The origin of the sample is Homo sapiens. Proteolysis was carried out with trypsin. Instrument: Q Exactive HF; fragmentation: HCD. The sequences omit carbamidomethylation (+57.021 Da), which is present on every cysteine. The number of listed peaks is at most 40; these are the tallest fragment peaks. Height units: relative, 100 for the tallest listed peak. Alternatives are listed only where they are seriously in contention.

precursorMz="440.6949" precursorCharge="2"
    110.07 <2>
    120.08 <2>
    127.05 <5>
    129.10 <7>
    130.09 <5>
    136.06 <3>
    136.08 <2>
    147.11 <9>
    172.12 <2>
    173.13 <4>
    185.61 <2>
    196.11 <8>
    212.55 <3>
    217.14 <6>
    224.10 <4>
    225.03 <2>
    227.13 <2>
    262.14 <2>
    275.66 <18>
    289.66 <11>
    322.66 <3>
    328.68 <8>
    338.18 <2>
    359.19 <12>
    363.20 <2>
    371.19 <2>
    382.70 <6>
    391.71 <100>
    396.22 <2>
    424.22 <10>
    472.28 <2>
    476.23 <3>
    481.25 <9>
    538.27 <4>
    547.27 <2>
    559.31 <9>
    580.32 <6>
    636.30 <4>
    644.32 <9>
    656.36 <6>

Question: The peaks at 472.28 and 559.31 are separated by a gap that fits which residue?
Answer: The spacing of 87.03 matches serine (S), whose residue mass is 87.03.

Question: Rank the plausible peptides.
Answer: GS(ph)PSLPDK 0.99

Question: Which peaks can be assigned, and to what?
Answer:
ion	m/z
precursor-H3PO4²⁺	391.71
y3	359.19
b5-H3PO4	424.22
y1	147.11
y5	559.31
y6²⁺	328.68
y1-H2O	129.10
y6	656.36
y1-NH3	130.09
b2-H3PO4	127.05
b3-H3PO4	224.10
b7-H3PO4	636.30
y4	472.28
b2	225.03
y2	262.14
y7-H3PO4²⁺	363.20

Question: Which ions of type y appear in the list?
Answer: y1, y2, y3, y4, y5 and y6.